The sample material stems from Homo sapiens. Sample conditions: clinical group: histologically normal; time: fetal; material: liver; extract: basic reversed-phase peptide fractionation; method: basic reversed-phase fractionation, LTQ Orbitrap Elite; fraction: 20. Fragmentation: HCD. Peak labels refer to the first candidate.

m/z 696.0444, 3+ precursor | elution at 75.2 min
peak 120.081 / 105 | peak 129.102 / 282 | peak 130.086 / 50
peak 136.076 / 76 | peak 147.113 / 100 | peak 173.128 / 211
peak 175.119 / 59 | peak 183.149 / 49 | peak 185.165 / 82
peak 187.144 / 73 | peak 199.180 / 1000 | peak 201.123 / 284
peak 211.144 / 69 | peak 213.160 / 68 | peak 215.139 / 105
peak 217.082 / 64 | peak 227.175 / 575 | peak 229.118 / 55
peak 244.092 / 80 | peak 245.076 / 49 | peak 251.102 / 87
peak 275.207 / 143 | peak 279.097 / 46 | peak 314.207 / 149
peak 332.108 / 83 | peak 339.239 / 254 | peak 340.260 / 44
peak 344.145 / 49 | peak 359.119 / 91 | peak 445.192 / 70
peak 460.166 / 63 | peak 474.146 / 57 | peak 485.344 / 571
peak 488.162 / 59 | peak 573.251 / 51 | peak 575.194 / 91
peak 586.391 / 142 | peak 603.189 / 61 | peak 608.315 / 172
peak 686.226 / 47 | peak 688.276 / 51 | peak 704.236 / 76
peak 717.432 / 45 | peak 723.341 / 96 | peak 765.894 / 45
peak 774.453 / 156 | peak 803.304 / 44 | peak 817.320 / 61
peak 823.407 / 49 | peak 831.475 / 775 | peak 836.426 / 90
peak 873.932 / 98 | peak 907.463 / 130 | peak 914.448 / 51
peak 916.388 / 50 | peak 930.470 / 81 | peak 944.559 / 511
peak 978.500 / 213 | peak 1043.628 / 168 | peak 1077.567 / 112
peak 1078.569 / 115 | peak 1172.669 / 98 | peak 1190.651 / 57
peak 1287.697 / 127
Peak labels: y1 = 147.113 | y2 = 275.207 | y4 = 485.344 | y5 = 586.391 | y6 = 717.432 | y7 = 774.453 | y8 = 831.475 | y9 = 944.559 | y10 = 1043.628 | y11 = 1172.669 | y12 = 1287.697 | y14 2+ = 765.894 | y15 2+ = 823.407 | y16 2+ = 873.932 | y17 2+ = 930.470 | b2 = 227.175 | b3 = 340.260 | b8 = 914.448 | y1-H2O = 129.102 | y1-NH3 = 130.086 | y18-NH3 2+ = 978.500 | a2 = 199.180 | internal-PL-CO = 183.149 | internal-VL-CO = 185.165 | internal-LT-CO = 187.144 | internal-EV-CO = 201.123 | internal-PL = 211.144 | internal-VL = 213.160 | internal-LT = 215.139 | internal-TD = 217.082 | internal-EV = 229.118 | internal-DQ = 244.092 | internal-DE = 245.076 | internal-TDD = 332.108 | internal-PLK = 339.239 | internal-DEV = 344.145 | internal-DDQ = 359.119 | internal-LTDD = 445.192 | internal-TDDQ = 460.166 | internal-DDQD = 474.146 | internal-DQDE = 488.162
Suggested sequence: LLLTDDQDEVLGGMTPLKK
Confidence in the match: high
Mass error: +4.1 ppm
Share of listed intensity explained: 78%
Species: Homo sapiens
Precursor neutral mass: 2085.111 Da